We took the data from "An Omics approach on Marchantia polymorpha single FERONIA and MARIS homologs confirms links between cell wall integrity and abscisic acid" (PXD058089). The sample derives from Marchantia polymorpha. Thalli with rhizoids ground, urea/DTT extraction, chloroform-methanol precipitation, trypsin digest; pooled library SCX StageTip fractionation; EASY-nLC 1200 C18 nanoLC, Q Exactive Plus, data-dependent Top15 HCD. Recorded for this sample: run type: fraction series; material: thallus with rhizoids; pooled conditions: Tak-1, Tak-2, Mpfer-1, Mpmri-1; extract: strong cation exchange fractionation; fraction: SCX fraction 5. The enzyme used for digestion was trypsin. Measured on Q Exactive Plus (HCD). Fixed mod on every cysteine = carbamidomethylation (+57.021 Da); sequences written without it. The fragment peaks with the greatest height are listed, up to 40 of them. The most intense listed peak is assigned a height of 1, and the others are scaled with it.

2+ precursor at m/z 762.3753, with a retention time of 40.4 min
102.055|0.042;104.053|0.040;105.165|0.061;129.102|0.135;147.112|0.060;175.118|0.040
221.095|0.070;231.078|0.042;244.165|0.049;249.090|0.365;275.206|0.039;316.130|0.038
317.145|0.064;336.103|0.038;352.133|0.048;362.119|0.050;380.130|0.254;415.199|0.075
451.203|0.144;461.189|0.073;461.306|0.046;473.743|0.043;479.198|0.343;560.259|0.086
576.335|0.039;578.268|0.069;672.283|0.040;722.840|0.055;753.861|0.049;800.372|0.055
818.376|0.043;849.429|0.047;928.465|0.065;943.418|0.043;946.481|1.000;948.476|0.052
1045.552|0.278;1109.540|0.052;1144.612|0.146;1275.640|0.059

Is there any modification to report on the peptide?
Yes. To report: oxidation on M1.

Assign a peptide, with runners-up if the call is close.
M[Oxidation]TMVVPGTDDSVKK (prob. 99%)

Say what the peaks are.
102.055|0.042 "none";104.053|0.040 "immonium M";105.165|0.061 "none";129.102|0.135 "y1-18";147.112|0.060 "y1";175.118|0.040 "none"
221.095|0.070 "a2";231.078|0.042 "b2-18";244.165|0.049 "none";249.090|0.365 "b2";275.206|0.039 "y2";316.130|0.038 "b3-64"
317.145|0.064 "none";336.103|0.038 "none";352.133|0.048 "a3";362.119|0.050 "b3-18";380.130|0.254 "b3";415.199|0.075 "b4-64"
451.203|0.144 "a4";461.189|0.073 "b4-18";461.306|0.046 "y4";473.743|0.043 "y9^2+";479.198|0.343 "b4";560.259|0.086 "b5-18"
576.335|0.039 "y5";578.268|0.069 "b5";672.283|0.040 "none";722.840|0.055 "none";753.861|0.049 "prec-17^2+";800.372|0.055 "none"
818.376|0.043 "none";849.429|0.047 "y8";928.465|0.065 "y9-18";943.418|0.043 "none";946.481|1.000 "y9";948.476|0.052 "none"
1045.552|0.278 "y10";1109.540|0.052 "none";1144.612|0.146 "y11";1275.640|0.059 "none"

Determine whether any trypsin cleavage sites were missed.
1 missed: after K13.

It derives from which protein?
ACT domain-containing protein (AXG93_1335s1440, A0A176W859), residues 370 to 383; it is shared, with other genes numbering 1.

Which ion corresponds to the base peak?
The identity of the m/z 946.481 peak is y9: the last 9 residues (PGTDDSVKK), charge 1+.